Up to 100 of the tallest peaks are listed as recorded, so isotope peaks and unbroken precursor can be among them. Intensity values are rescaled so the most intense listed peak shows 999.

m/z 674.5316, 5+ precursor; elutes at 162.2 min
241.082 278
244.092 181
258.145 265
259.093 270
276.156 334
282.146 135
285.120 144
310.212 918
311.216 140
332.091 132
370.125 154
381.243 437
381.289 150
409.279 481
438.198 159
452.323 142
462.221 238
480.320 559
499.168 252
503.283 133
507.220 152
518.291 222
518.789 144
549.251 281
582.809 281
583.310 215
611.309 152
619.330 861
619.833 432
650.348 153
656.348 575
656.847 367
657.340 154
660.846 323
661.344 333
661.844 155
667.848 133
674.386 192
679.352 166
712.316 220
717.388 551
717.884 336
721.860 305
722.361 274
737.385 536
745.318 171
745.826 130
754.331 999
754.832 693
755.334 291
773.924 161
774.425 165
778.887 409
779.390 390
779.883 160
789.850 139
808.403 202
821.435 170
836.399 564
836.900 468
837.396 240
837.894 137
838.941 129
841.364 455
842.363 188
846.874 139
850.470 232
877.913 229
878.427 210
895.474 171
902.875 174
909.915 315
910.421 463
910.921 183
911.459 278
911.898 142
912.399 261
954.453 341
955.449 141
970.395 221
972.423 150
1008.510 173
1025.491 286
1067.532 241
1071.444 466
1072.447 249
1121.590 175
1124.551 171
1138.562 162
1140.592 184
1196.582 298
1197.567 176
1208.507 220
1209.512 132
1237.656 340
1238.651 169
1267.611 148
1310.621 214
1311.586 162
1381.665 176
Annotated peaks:
276.16 y2 +EK
462.22 y4 +GE
549.25 y5 +S
712.32 y6 +Y
841.36 y7 +E
970.40 y8 +E
1071.44 y9 +T
1208.51 y10 +H
754.33 y13++ +PTT
789.85 y14++ +A
846.87 y15++ +N
310.21 b3 +VPL
409.28 b4 +V
480.32 b5 +A
821.44 b8 +PED
660.85 b12++
717.39 b13++ +I
773.92 b14++ +I
895.47 b16++ +EN
258.15 y2-H2O
745.32 y13-H2O++
902.88 y16-NH3++
1140.59 b21-NH3++
381.29 a4
452.32 a5
311.22 b3 13C
661.34 b12++ 13C
661.84 b12++ 13C2
717.88 b13++ 13C
745.83 y13-H2O++ 13C
754.83 y13++ 13C
755.33 y13++ 13C2
774.43 b14++ 13C
842.36 y7 13C
1072.45 y9 13C
1209.51 y10 13C
Top hit: VPLVAPEDLRDDIIENAPTTHTEEYSGEEK isolated at M+1
Certainty: strong
Runners-up: none
Monoisotopic mass: 3366.6103 Da | Explained intensity: 40% | Bond coverage: 18 of 29 | Neutral mass: 3367.622 Da (M+1 peak)

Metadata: This sample is of Homo sapiens origin. Sample details: material: cell line; strain: OVCAR5. The protease used was trypsin. Fragmentation technique: HCD.